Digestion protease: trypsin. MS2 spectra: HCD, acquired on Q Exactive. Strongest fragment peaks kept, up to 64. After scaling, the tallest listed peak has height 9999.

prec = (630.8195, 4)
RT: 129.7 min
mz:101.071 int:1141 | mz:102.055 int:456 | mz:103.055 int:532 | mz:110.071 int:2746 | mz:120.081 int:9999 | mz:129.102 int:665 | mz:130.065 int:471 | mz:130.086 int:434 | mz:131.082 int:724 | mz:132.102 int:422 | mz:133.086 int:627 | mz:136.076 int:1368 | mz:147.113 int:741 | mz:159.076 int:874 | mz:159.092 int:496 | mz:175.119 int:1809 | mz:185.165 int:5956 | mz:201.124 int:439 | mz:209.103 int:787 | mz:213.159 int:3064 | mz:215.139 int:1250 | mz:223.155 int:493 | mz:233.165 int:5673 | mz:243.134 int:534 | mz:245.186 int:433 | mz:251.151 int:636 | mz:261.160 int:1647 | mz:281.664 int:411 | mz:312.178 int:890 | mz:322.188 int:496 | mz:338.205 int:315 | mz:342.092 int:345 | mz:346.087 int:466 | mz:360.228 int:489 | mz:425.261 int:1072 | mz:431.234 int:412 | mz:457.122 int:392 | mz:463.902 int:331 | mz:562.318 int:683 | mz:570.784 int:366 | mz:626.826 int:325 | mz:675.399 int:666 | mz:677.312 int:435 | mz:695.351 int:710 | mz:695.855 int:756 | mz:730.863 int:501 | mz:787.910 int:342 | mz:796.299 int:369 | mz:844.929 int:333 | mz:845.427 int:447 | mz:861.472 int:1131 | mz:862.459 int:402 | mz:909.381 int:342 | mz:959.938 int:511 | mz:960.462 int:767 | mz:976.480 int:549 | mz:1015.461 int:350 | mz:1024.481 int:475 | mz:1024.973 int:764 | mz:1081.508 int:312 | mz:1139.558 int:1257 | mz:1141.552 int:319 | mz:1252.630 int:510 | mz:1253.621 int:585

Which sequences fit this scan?
VLFLEDDDIAHIYDGELHIHR (confidence 99%)

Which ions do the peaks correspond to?
imm. E 102.055 | imm. H 110.071 | imm. F 120.081 | imm. Y 136.076 | y1 175.119 | a2 185.165 | int AH 209.103 | b2 213.159 | int LE-CO 215.139 | int HI-CO 223.155 | int LF-CO 233.165 | int LE 243.134 | int HI 251.151 | int LF 261.160 | y4++ 281.664 | y2 312.178 | int IAH 322.188 | y5++ 338.205 | int DDD 346.087 | b3 360.228 | y3 425.261 | y7++ 431.234 | y11+++ 463.902 | y4 562.318 | y10++ 626.826 | y5 675.399 | y11++ 695.351 | y11++ 13C 695.855 | y12++ 730.863 | y14++ 844.929 | y14++ 13C 845.427 | y7 861.472 | y16++ 959.938 | y8 976.480 | y17-H2O++ 1015.461 | y17++ 1024.481 | y9 1139.558 | y10 1252.630

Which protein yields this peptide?
glutamine--fructose-6-phosphate transaminase (isomerizing) (DASC09_026500, A0AAV5QLC1, Saccharomycopsis crataegensis), residues 289 to 309.

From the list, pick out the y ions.
y1, y2, y3, y4, y5, y7, y8, y9, y10, y11, y12, y14, y16 and y17.